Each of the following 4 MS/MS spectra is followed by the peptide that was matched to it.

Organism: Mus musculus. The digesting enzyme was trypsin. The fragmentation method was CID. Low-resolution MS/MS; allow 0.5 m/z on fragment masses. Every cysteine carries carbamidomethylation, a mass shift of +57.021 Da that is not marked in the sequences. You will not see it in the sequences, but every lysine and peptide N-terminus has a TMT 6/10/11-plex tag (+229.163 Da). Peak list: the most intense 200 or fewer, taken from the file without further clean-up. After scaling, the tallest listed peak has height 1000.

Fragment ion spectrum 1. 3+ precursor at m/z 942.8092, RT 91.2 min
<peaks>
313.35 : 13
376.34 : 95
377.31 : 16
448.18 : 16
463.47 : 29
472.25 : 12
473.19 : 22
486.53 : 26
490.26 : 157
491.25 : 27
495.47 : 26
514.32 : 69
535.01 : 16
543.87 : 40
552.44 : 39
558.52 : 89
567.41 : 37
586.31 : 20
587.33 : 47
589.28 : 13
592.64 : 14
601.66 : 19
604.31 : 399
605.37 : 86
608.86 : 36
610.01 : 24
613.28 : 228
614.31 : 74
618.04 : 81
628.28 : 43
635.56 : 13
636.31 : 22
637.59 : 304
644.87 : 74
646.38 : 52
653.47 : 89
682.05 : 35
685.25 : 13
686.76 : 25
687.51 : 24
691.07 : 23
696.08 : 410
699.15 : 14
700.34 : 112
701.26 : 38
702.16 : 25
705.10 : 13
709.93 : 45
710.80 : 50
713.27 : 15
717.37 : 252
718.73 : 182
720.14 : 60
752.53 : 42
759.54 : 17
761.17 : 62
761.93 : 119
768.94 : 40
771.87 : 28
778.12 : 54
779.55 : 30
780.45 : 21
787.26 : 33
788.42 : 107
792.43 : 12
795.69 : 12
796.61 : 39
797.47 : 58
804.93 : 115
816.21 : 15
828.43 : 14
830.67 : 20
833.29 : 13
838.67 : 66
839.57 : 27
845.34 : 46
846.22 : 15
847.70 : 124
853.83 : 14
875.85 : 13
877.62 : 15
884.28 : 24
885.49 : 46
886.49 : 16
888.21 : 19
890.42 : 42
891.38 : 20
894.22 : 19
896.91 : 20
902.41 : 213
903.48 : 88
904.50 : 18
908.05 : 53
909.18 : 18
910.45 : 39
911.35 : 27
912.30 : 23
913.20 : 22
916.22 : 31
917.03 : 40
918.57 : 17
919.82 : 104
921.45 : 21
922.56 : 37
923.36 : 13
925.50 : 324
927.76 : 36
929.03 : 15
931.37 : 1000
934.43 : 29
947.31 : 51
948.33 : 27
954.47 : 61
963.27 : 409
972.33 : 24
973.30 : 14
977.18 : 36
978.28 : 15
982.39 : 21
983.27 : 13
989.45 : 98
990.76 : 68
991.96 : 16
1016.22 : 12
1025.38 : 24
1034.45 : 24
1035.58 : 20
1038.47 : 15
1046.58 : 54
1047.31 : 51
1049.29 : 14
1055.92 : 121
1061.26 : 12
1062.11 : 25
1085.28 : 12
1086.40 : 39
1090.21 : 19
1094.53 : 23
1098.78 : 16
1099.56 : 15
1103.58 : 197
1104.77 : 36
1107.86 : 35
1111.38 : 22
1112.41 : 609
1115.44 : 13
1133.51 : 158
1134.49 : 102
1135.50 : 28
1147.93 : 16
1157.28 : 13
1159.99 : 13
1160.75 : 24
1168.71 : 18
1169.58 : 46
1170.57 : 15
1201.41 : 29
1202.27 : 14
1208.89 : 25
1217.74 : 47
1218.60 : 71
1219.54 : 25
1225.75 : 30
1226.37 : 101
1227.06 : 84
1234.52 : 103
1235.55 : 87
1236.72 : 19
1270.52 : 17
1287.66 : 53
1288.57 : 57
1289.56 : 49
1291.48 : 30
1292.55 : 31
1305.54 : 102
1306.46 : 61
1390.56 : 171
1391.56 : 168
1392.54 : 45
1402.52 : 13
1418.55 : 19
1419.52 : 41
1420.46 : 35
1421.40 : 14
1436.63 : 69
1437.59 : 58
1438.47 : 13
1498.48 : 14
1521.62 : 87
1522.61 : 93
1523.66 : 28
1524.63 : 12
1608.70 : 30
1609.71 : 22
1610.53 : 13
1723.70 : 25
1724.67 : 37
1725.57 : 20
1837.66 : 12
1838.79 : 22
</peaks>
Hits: {"NGLVSSCSVTGVMSDNSGQLNNK": 0.99}
Precursor mass error: +0.2 ppm
Backbone bonds with an ion: 18 of 22
Interpreted peaks: 931.37 = y16-H2O++ | 1112.41 = b20++ | 696.08 = b12++ | 963.27 = b17++ | 604.31 = y3 | 637.59 = b11-H2O++ | 717.37 = y4 | 613.28 = b4 | 902.41 = y6 | 1103.58 = y8 | 718.73 = y11++ | 1390.56 = b12 | 1391.56 = b12 iso1 | 1133.51 = b9 | 490.26 = y2 | 847.70 = y14++ | 1055.92 = b19++ | 804.93 = b14++ | 700.34 = b5 | 919.82 = b16++ | 1234.52 = b10 | 1305.54 = y10 | 1134.49 = b9 iso1 | 1226.37 = b22++ | 989.45 = y7 | 376.34 = y1 | 1522.61 = b13 iso1 | 653.47 = y10++ | 903.48 = y6 iso1 | 1235.55 = b10 iso1 | 1521.62 = b13 | 605.37 = y3 iso1 | 618.04 = b10++ | 614.31 = b4 iso1 | 1218.60 = y9 | 1436.63 = y11 | 514.32 = b3 | 1306.46 = y10 iso1 | 1437.59 = y11 iso1 | 1288.57 = y10-NH3 | 1289.56 = y10-NH3 iso1 | 845.34 = y5 | 701.26 = b5 iso1 | 1104.77 = y8 iso1 | 1292.55 = b11 iso1 | 1608.70 = b14 | 1291.48 = b11 | 491.25 = y2 iso1 | 1219.54 = y9 iso1 | 1723.70 = b15 | 1034.45 = b8 | 1609.71 = b14 iso1 | 473.19 = y2-NH3 | 586.31 = y3-H2O | 896.91 = y15++ | 1035.58 = b8 iso1 | 377.31 = y1 iso1 | 846.22 = y5 iso1

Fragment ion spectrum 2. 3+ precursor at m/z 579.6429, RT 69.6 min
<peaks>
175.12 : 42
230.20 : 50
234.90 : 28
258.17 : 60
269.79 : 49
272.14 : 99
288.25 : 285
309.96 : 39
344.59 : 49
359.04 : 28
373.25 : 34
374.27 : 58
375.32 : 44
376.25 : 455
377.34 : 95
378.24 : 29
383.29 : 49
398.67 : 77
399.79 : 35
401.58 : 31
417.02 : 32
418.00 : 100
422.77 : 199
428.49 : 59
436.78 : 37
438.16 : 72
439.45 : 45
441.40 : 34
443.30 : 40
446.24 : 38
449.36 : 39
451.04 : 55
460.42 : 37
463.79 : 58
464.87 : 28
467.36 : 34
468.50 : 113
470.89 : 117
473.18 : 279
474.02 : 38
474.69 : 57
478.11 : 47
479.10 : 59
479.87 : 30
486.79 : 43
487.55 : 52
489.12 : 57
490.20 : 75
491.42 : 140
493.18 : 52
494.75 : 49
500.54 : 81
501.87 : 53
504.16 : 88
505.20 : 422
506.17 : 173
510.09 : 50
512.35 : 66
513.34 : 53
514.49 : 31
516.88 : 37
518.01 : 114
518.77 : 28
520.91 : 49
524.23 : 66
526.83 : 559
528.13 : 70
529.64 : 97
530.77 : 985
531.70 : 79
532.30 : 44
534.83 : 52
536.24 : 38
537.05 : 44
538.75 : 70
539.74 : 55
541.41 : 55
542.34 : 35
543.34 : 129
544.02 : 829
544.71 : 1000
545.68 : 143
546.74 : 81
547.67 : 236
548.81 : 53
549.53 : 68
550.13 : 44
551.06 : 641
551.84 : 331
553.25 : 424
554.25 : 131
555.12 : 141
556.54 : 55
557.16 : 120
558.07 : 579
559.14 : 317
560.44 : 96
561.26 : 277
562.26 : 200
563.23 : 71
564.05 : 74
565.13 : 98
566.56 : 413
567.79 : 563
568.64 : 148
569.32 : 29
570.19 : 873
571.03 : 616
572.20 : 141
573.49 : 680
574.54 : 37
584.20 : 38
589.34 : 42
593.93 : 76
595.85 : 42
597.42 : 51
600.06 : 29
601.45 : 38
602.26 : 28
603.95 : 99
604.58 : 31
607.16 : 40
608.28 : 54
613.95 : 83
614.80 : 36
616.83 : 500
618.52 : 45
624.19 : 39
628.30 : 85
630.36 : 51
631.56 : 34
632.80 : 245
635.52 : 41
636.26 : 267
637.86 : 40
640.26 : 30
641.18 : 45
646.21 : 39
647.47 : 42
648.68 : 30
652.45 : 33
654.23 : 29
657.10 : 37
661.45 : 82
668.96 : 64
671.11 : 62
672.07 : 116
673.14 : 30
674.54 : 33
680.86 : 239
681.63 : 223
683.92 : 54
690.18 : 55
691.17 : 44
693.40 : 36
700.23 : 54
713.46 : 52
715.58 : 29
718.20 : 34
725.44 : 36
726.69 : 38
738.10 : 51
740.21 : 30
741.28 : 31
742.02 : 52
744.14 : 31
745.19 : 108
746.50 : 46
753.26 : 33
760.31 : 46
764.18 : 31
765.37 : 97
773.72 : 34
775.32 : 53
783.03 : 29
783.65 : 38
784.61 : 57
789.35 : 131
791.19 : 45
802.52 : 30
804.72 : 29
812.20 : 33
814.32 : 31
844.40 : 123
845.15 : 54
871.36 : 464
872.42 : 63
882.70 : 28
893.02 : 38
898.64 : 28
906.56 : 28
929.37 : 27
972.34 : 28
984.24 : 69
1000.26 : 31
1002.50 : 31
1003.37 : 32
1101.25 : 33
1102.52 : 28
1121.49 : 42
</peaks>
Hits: {"ESVAEVQEMEK": 0.99}
Precursor mass error: +0.0 ppm
Backbone bonds with an ion: 8 of 10
Protein match: IQ motif and SEC7 domain-containing protein 1 (Iqsec1, Q8R0S2)
Protein positions: 857-867
Protein's organism: Mus musculus
Interpreted peaks: 551.06 = b8++ | 616.83 = b9++ | 376.25 = y1 | 505.20 = y2 | 561.26 = y7++ | 636.26 = y3 | 422.77 = b6++ | 506.17 = y2 iso1 | 844.40 = b6 | 745.19 = b5 | 765.37 = y4 | 377.34 = y1 iso1 | 1121.49 = y7 | 446.24 = b2

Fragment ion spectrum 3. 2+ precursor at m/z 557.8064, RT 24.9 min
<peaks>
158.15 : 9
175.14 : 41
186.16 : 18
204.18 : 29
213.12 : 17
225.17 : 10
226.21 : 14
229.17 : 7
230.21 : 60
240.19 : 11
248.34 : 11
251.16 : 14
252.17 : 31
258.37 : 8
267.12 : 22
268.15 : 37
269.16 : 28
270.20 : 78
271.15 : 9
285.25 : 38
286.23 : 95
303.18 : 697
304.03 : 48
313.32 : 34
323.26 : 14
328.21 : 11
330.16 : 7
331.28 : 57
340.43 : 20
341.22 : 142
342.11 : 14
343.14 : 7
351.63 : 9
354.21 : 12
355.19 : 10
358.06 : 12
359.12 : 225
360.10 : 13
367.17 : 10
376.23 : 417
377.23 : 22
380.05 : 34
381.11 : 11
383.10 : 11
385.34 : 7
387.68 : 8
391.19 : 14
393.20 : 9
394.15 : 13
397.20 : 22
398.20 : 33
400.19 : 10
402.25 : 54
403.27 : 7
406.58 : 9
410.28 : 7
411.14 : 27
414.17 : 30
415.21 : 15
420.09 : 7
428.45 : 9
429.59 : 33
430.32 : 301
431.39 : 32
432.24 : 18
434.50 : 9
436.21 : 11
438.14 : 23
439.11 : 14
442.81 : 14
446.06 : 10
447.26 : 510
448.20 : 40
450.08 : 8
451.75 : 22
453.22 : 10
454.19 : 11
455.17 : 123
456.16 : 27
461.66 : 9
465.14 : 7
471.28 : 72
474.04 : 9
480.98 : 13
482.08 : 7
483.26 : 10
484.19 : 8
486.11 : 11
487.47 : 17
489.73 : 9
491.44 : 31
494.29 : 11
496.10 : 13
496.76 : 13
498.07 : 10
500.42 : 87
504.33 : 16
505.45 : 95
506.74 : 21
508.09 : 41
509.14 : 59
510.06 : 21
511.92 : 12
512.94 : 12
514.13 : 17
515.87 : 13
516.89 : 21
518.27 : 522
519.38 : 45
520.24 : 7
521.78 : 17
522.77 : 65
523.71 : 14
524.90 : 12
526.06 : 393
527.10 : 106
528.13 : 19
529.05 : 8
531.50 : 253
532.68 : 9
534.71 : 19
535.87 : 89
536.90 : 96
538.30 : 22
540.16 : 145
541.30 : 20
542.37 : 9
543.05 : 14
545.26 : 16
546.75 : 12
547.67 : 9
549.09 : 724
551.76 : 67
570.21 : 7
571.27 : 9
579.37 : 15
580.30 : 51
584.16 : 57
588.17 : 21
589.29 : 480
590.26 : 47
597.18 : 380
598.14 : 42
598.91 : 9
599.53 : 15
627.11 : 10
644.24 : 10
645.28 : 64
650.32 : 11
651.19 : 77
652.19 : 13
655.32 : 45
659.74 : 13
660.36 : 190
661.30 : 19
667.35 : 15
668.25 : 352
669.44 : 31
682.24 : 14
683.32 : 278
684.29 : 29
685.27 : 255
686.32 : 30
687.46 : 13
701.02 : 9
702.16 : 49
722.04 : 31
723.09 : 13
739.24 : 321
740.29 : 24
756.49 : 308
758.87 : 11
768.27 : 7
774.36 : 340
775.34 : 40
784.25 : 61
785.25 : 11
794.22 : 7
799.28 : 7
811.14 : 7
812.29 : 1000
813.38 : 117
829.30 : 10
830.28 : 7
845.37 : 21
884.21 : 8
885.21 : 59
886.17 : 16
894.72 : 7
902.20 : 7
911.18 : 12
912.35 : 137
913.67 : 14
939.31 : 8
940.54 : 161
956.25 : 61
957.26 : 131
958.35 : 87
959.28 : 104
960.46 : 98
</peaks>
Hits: {"EAPGVEQR": 0.99}
Precursor mass error: +0.1 ppm
Backbone bonds with an ion: 6 of 7
Protein match: F-BAR and double SH3 domains protein 1 (Fchsd1, Q6PFY1)
Protein positions: 362-369
Protein's organism: Mus musculus
Interpreted peaks: 812.29 = b6 | 549.09 = prec-H2O++ | 303.18 = y2 | 756.49 = y7 | 430.32 = b2 | 683.32 = b5 | 685.27 = y6 | 531.50 = y4 | 359.12 = b1 | 940.54 = b7 | 813.38 = b6 iso1 | 331.28 = a1 | 402.25 = a2 | 175.14 = y1 | 285.25 = y2-H2O | 431.39 = b2 iso1 | 414.17 = y3-H2O | 686.32 = y6 iso1 | 684.29 = b5 iso1 | 360.10 = b1 iso1 | 532.68 = y4 iso1

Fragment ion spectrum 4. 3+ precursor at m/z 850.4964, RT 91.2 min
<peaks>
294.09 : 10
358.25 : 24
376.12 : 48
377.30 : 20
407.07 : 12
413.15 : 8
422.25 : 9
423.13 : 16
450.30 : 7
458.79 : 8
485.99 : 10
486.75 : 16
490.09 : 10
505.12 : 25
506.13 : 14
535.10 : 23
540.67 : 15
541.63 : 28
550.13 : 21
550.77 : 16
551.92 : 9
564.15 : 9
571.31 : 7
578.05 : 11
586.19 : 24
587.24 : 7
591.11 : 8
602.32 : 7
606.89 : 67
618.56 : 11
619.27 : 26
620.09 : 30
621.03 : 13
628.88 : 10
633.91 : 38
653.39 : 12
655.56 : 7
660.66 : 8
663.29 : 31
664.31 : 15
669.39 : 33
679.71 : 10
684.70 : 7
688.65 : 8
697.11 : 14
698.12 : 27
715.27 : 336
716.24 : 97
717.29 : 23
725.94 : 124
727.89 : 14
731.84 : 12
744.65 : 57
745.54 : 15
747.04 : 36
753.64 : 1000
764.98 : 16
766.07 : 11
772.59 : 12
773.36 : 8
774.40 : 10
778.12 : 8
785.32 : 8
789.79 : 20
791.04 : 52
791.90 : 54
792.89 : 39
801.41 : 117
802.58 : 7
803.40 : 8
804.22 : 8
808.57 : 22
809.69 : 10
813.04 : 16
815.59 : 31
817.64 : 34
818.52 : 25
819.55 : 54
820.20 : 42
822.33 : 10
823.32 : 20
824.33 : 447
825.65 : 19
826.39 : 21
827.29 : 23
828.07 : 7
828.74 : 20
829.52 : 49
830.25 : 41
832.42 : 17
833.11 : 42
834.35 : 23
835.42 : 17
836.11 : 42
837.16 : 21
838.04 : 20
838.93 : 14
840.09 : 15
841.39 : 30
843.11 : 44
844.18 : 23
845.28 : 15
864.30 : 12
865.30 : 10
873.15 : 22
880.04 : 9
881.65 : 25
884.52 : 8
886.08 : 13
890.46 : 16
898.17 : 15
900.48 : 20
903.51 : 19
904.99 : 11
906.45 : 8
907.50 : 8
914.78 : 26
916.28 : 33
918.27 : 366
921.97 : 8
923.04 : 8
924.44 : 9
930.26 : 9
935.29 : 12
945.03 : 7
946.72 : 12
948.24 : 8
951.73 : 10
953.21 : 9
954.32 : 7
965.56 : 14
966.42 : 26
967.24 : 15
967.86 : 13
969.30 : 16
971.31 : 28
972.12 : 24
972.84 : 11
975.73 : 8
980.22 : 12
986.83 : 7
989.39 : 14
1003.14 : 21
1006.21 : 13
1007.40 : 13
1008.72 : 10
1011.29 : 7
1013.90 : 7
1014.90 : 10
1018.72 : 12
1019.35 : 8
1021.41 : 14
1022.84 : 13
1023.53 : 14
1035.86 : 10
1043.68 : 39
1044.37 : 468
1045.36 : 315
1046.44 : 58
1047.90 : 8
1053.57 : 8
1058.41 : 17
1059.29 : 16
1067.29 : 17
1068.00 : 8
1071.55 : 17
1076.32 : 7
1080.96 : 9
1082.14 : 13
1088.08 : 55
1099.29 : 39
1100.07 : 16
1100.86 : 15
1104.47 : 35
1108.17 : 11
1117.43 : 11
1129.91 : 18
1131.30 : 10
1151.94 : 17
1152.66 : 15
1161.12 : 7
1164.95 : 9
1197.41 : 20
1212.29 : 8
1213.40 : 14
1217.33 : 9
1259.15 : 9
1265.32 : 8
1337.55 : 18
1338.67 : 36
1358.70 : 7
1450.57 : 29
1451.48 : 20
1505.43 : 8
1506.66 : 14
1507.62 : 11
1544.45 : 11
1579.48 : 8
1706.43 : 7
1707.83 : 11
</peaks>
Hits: {"LFEPSLQPPVIQQQPLEK": 0.99}
Precursor mass error: +0.1 ppm
Backbone bonds with an ion: 8 of 17
Protein match: Nonsense-mediated mRNA decay factor SMG7 (Smg7, Q5RJH6)
Protein positions: 781-798
Protein's organism: Mus musculus
Interpreted peaks: 753.64 = y11++ | 1044.37 = b7 | 918.27 = b14++ | 715.27 = y4 | 1045.36 = b7 iso1 | 725.94 = b11++ | 376.12 = y1 | 669.39 = b10++ | 916.28 = b6 | 1450.57 = b11 | 619.27 = b3 | 505.12 = y2 | 550.13 = y7++ | 826.39 = y5-NH3 | 1451.48 = b11 iso1